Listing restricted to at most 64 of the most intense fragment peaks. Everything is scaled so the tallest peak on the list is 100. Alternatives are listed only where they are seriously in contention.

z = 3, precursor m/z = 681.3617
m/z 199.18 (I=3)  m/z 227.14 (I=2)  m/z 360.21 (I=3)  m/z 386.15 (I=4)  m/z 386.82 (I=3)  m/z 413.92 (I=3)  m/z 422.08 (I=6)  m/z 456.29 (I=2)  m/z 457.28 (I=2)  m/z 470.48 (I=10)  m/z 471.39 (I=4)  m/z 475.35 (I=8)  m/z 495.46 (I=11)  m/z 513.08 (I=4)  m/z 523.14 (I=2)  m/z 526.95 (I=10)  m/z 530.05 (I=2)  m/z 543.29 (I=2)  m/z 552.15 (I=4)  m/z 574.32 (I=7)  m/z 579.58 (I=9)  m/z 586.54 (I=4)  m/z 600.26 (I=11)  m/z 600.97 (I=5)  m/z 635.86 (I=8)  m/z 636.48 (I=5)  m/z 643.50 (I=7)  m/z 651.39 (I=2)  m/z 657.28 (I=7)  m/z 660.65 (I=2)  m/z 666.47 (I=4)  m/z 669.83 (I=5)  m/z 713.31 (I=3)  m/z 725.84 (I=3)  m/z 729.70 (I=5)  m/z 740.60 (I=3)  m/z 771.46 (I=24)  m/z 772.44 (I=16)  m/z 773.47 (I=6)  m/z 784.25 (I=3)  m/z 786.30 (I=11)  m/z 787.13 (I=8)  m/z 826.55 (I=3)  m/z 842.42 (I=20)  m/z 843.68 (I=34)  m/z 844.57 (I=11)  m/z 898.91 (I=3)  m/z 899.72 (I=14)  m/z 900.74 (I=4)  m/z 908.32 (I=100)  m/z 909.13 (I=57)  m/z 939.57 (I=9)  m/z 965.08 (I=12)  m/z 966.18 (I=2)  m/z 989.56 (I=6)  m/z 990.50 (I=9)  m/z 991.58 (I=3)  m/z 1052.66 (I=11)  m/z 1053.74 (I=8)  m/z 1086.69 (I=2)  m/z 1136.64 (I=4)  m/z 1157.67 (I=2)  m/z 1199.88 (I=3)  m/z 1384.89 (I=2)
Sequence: IIEDLRAQIFAN[Ammonia-loss]TVDNAR [0.75]
Measured neutral mass: 2041.063 Da
Assigned peaks:
| m/z | ion |
|---|---|
| 199.18 | a2 |
| 227.14 | b2 |
| 360.21 | y3 |
| 386.82 | y7++ |
| 470.48 | b8++ |
| 475.35 | y4 |
| 526.95 | b9++ |
| 543.29 | y10-H2O++ |
| 574.32 | y5 |
| 600.26 | b10++ or y16-H2O+++ |
| 635.86 | b11++ |
| 740.60 | b6 |
| 772.44 | y7 |
| 773.47 | y7 iso1 |
| 786.30 | y14++ |
| 842.42 | b15++ |
| 843.68 | y15++ or y8 |
| 898.91 | b16++ |
| 908.32 | y16++ |
| 939.57 | b8 |
| 965.08 | y17++ |
| 990.50 | y9 |
| 991.58 | y9 iso1 |
| 1052.66 | b9 |
| 1053.74 | b9 iso1 |

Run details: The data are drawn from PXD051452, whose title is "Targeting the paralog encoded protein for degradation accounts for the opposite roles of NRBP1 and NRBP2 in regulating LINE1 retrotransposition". Organism: Homo sapiens. Recorded for this sample: strain: MCF-7; material: cells; extract: immunoprecipitate, in-gel trypsin digest. The sample was digested using trypsin. MS2 resolution: low (0.5 m/z tolerance).